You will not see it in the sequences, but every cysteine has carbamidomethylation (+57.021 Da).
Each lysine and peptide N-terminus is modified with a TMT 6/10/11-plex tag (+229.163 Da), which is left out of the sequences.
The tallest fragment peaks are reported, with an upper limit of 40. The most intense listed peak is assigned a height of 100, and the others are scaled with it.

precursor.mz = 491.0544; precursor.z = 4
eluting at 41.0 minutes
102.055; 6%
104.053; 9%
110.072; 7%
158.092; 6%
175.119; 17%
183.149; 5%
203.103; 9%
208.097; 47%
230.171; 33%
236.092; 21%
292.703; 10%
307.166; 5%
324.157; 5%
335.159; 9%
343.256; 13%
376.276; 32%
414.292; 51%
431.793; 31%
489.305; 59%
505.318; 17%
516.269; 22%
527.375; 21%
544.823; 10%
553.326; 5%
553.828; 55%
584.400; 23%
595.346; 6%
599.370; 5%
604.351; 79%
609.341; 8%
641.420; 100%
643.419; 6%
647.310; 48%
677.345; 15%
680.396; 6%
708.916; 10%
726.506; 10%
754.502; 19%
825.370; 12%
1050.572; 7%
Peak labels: y1 (376.276), y2 (505.318), y3^2 (431.793), y4^2 (489.305), y5^2 (553.828), y6^2 (604.351), b1 (343.256), b2 (414.292), b3 (527.375), b4 (584.400), b5 (641.420), b6 (754.502), y5-H2O^2 (544.823), y6-H2O^2 (595.346), y8-H2O^2 (680.396), y9-H2O^2 (708.916), a6 (726.506), Imm-E (102.055), cleaved tag (230.171)
Candidates, best first:
1. LALGGLTEDKEK - 99%
Molecular formula: C79[13C]12H156N17[15N]3O26 | Calculated mass: 1960.1813 Da | Precursor mass error: +3.6 ppm | Explained intensity: 68% | Backbone bonds with an ion: 11 of 11 | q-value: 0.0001 | Protein: Golgin B1 (Golgb1, G3V6A8) | Position in protein: 1552-1563 | Measured neutral mass: 1960.188 Da | Order not shown by the fragments: none

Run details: This sample is of Rattus norvegicus origin. Conditions of this sample: material: adenohypophysis; multiplexed conditions: negative control and GnRH (gonadorelin) treated. Digestion of the proteins employed trypsin. How were the spectra acquired? On Q Exactive HF, using HCD.